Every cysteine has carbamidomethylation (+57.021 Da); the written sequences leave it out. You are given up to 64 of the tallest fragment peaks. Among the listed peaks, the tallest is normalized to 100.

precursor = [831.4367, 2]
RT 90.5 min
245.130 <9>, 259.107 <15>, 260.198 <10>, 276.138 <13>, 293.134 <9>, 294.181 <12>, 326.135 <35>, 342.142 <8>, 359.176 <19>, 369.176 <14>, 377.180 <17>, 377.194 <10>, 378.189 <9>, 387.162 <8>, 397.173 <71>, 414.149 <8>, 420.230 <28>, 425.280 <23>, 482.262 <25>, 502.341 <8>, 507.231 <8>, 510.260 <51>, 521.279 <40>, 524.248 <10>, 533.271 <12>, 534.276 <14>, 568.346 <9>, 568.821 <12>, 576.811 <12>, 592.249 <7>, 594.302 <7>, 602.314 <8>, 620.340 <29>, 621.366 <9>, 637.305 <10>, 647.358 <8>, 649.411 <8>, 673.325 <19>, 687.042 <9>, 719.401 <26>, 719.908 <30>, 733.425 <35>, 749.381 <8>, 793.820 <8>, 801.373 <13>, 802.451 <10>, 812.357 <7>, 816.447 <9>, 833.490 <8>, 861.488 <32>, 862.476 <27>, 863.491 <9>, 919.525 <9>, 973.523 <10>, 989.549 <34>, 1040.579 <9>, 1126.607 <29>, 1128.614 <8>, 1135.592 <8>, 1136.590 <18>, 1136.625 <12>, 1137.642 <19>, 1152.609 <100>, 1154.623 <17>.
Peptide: (-17.03)-QDVAIYQQIVTCLK - 99%
Formula: C74H120N18O23S
Calculated monoisotopic mass: 1660.8494 Da
Mass error: +5.7 ppm
Explained intensity: 50%
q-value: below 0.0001
Observed mass: 1660.859 Da
Annotated peaks:
y2: 260.198
b3: 326.135
a4: 369.176
b4: 397.173
y3: 420.230
a5: 482.262
b5: 510.260
y4: 521.279
internal-IYQQ: 533.271
y9^2: 576.811
y5: 620.340
b6: 673.325
y6: 733.425
b7: 801.373
y7: 861.488
y8: 989.549
y9-NH3: 1135.592
y9: 1152.609

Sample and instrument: Sample origin: Adineta vaga. Sample conditions: material: whole animal soluble protein extract. Proteins were proteolysed with trypsin. MS used: timsTOF Pro.